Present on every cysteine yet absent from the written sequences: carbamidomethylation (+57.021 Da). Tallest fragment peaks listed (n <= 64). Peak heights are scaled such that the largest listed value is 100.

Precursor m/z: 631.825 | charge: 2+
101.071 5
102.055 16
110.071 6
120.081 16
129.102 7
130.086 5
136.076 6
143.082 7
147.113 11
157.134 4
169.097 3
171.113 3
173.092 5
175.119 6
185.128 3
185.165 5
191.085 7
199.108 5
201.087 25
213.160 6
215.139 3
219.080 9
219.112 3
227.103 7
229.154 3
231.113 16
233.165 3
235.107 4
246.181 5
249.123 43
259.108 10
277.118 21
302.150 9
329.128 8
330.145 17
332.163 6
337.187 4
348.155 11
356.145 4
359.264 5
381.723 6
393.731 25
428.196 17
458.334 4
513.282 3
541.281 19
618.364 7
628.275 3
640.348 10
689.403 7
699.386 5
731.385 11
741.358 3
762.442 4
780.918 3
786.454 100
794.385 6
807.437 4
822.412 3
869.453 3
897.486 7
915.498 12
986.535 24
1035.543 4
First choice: EFAEPACVIVK
Chance of being right: 0.99
Formula: C57H91N13O17S
Share of listed intensity explained: 74%
Bonds covered: 9 of 10
Observed mass: 1261.635 Da
Residues the ladder does not order: E1-F2
Peak annotations: 102.055 a1, 120.081 imm F, 129.102 y1-H2O, 130.086 y1-NH3, 147.113 y1, 169.097 internal PA, 173.092 internal AE-CO, 185.165 internal VI-CO, 199.108 internal EP-CO, 201.087 internal AE, 213.160 internal VI, 219.112 internal FA, 227.103 internal EP, 229.154 y2-NH3, 246.181 y2, 249.123 a2, 259.108 b2-H2O, 277.118 b2, 329.128 internal PAC, 330.145 b3-H2O, 348.155 b3, 359.264 y3, 393.731 y7^2+, 428.196 internal PACV, 458.334 y4, 541.281 internal PACVI, 618.364 y5, 640.348 internal PACVIV, 689.403 y6, 786.454 y7, 897.486 y8-H2O, 915.498 y8, 986.535 y9

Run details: Enzymatic digestion was performed using trypsin. Data were collected with HCD fragmentation on Orbitrap Exploris 480.